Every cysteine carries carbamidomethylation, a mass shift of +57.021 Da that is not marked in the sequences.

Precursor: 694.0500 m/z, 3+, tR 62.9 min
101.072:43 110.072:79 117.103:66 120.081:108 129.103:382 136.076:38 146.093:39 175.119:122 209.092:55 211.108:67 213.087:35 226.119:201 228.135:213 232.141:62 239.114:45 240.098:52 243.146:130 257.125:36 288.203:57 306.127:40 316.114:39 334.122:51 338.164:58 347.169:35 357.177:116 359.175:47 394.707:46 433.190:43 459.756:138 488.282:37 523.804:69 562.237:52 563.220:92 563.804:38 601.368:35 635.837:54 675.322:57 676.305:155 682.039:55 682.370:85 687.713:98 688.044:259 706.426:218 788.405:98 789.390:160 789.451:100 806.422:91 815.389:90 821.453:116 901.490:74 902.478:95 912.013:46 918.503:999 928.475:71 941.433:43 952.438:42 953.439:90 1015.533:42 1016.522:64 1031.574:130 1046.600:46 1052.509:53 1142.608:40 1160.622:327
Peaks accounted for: {"y1": 175.119, "y2": 288.203, "y6": 706.426, "y7": 821.453, "y8": 918.503, "y8(2+)": 459.756, "y9": 1046.600, "y9(2+)": 523.804, "y16(2+)": 912.013, "b2": 257.125, "b6(2+)": 347.169, "b7": 806.422, "b2-H2O": 239.114, "b2-NH3": 240.098, "b5-H2O": 562.237, "b5-NH3": 563.220, "b6-H2O": 675.322, "b6-NH3": 676.305, "b6-H2O(2+)": 338.164, "b7-H2O": 788.405, "b7-NH3": 789.390, "b7-H2O(2+)": 394.707, "b8-H2O": 901.490, "b8-NH3": 902.478, "b9-H2O": 1015.533, "b9-NH3": 1016.522, "a1": 101.072, "p-H2O(3+)": 687.713, "p-NH3(3+)": 688.044, "internal-PD": 213.087, "internal-IN": 228.135, "internal-NK": 243.146, "immonium H": 110.072, "immonium F": 120.081}
Best hit: QQAHDLLINKPDGTFLLR isolated at M+1 (90%)
Elemental formula: C93H151N27O27 | Calculated monoisotopic mass: 2078.1273 Da | Cleavages seen: 9 of 17 | Measured neutral mass: 2079.128 Da (M+1 peak)

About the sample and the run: The sample was taken from Homo sapiens. The sample: material: bladder tissue; method: LC-MS/MS, Q Exactive HF. Proteins were cut into peptides with trypsin. For these spectra the fragmentation method was HCD.